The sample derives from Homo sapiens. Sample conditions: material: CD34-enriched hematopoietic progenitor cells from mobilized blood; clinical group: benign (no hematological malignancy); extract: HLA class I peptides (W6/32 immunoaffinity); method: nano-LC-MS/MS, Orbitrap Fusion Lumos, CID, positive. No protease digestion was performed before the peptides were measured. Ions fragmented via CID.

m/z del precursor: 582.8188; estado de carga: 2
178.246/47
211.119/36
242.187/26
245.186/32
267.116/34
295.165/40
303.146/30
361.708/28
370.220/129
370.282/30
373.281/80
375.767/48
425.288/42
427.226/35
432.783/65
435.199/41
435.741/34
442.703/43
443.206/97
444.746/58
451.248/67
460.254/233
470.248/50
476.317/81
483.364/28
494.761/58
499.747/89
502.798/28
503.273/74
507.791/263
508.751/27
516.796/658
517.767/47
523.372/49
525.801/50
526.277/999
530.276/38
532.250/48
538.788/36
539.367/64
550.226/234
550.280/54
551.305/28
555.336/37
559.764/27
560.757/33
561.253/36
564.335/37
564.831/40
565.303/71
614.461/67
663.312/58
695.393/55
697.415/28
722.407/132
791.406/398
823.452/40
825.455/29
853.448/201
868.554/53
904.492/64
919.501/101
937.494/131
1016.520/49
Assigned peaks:
| m/z | ion |
|---|---|
| 211.119 | b2-NH3 |
| 295.165 | y2 |
| 361.708 | b6-NH3 2+ |
| 370.220 | b6 2+ |
| 427.226 | b7-NH3 2+ |
| 435.741 | b7 2+ |
| 470.248 | b4 |
| 538.788 | y8-NH3 2+ |
| 695.393 | y5 |
| 722.407 | b6-NH3 |
| 823.452 | y6 |
| 853.448 | b7-NH3 |
| 937.494 | y7 |
| 1016.520 | b8-NH3 |
Peptide call: ARNQLRMYL 0.99
Formula: C50H85N17O13S | Theoretical neutral mass: 1163.6233 Da | Precursor error: -0.3 ppm | Matched intensity: 17% | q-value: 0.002 | Protein match: Protein YIF1B (YIF1B, Q5BJH7) | Protein positions: 285-293 | Observed mass: 1163.623 Da
Apparently also in the isolation window: YRDDLKKLL, charge 2, m/z 582.34; its peaks: y2 245.186, y3 373.281, b3 435.199, b4 550.226, y5 614.461, b5 663.312, b6 791.406, b7 919.501